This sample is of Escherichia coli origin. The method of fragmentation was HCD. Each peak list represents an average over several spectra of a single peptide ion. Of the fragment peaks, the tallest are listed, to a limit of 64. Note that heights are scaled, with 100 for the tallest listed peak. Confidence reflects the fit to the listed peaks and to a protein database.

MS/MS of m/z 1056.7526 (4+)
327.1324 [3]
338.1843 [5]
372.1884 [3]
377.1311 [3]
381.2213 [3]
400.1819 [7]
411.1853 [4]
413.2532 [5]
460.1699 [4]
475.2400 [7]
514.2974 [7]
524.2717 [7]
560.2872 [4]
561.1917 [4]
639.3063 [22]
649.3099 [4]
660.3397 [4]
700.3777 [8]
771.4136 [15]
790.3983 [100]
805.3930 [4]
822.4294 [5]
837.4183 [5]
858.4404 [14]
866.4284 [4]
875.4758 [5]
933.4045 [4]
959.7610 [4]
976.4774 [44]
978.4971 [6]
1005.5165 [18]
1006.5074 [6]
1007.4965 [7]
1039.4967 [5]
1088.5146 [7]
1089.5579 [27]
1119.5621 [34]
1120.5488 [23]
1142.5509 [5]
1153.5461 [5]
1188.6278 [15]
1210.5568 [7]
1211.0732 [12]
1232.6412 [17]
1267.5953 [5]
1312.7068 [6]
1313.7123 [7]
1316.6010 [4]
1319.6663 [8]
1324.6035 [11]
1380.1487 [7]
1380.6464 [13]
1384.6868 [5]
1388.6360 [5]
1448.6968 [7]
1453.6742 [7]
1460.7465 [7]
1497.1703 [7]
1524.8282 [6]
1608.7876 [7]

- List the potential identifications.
  KGNITWASFNLSEQDLDEYYNQFSNAVLWPAFHYR (confidence 0.99)

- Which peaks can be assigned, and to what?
  327.1324 = int(YY); 338.1843 = y2; 372.1884 = int(SNAV); 413.2532 = b4; 460.1699 = int(SEQD); 475.2400 = y3; 514.2974 = b5; 560.2872 = b10^2; 660.3397 = b12^2; 700.3777 = b6; 771.4136 = b7; 790.3983 = y6; 858.4404 = b8; 976.4774 = y7; 1005.5165 = b9; 1006.5074 = b9 13C; 1007.4965 = b9 13C2; 1088.5146 = y17^2; 1089.5579 = y8; 1119.5621 = b10; 1120.5488 = b10 13C; 1188.6278 = y9; 1210.5568 = y19^2; 1211.0732 = y19^2 13C; 1232.6412 = b11; 1319.6663 = b12; 1324.6035 = y21^2; 1380.1487 = y22-NH3^2; 1380.6464 = y22-NH3^2 13C; 1388.6360 = y22^2; 1448.6968 = b13; 1460.7465 = y12

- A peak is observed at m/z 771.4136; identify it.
  m/z 771.4136 is assigned as b7, that is, the first 7 residues (KGNITWA), charge 1+.

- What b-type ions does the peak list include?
  b4, b5, b6, b7, b8, b9, b10, b11, b12 and b13.

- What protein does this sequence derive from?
  Trehalose-6-phosphate synthase (otsA, P31677), residues 58 to 92.